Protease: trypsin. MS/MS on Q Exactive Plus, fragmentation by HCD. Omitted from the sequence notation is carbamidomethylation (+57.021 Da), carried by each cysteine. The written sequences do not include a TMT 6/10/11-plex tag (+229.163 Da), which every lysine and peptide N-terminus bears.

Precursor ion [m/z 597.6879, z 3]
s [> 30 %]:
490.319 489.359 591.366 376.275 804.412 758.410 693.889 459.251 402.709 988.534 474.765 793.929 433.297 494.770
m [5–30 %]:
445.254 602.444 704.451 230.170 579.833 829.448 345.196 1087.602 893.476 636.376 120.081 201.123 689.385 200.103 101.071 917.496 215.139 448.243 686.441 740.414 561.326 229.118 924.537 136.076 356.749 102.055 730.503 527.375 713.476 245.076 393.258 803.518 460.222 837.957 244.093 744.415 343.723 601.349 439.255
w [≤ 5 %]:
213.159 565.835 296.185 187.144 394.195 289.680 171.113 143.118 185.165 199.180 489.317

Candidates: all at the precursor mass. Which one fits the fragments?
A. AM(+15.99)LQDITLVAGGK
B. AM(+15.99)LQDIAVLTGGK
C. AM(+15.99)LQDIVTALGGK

Option B. Per candidate, the matched b and y ions number 8 for A, 14 for B and 8 for C.

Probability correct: 99%
Interpreted peaks:
* 101.071 = Imm-Q
* 143.118 = internal-AV-CO
* 171.113 = internal-AV
* 185.165 = internal-VL-CO
* 187.144 = internal-LT-CO
* 201.123 = internal-DI-CO
* 213.159 = internal-VL
* 215.139 = internal-LT
* 229.118 = internal-DI
* 230.170 = intact tag
* 244.093 = internal-QD
* 296.185 = y4++
* 343.723 = y5-H2O++
* 376.275 = y1
* 393.258 = y6-H2O++
* 433.297 = y2
* 448.243 = b2
* 490.319 = y3
* 561.326 = b3
* 591.366 = y4
* 686.441 = y5-H2O
* 689.385 = b4
* 704.451 = y5
* 740.414 = b5-CH4SO
* 803.518 = y6
* 804.412 = b5
* 917.496 = b6
* 924.537 = b7-CH4SO
* 988.534 = b7
* 1087.602 = b8